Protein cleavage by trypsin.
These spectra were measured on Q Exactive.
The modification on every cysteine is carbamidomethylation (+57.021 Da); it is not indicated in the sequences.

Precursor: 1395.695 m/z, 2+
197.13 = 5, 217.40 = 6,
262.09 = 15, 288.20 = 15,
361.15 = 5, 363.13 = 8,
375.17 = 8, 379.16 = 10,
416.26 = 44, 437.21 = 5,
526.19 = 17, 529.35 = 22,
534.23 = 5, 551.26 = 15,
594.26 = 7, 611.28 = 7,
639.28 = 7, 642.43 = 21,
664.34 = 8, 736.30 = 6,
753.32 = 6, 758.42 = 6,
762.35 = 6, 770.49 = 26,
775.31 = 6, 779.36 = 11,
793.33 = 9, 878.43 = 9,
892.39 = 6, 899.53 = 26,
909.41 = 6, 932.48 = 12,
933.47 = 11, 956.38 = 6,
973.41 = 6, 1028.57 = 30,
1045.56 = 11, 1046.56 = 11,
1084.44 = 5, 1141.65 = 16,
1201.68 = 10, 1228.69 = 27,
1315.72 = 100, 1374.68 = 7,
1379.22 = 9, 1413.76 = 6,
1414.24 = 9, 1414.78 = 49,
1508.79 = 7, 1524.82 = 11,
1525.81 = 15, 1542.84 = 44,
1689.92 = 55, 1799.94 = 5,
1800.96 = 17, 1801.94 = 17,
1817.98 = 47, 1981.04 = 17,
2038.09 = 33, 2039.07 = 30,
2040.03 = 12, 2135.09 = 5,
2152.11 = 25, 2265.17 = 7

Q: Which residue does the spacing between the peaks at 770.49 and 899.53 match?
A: The residue mass of glutamate (E) is 129.04, which matches the gap of 129.04.

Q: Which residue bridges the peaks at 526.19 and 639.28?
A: Observed difference: 113.09. Matching residue: leucine or isoleucine (L/I). Residue mass: 113.08.

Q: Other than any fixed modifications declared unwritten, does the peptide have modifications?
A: Affirmative: oxidation on M4.

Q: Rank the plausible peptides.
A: YTNM(ox)LNGYQFQVSSLEEQLIQLR [99%]

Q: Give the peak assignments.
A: 288.20 = y_2, 416.26 = y_3, 529.35 = y_4, 642.43 = y_5, 770.49 = y_6, 899.53 = y_7, 1028.57 = y_8, 1141.65 = y_9, 1228.69 = y_10, 1315.72 = y_11, 1414.78 = y_12, 1542.84 = y_13, 1689.92 = y_14, 1817.98 = y_15, 1981.04 = y_16, 2152.11 = y_18, 2265.17 = y_19, 379.16 = b_3, 526.19 = b_4, 639.28 = b_5, 753.32 = b_6, 973.41 = b_8, 1525.81 = y_13-NH3, 1800.96 = y_15-NH3, 2135.09 = y_18-NH3, 361.15 = b_3-H2O, 736.30 = b_6-NH3, 793.33 = b_7-NH3, 909.41 = b_8-CH4SO, 956.38 = b_8-NH3, 1084.44 = b_9-NH3, 611.28 = a_5, 262.09 = internal NM(ox), 363.13 = internal TNM(ox), 375.17 = internal NM(ox)L

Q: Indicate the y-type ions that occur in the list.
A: y2, y3, y4, y5, y6, y7, y8, y9, y10, y11, y12, y13, y14, y15, y16, y18 and y19.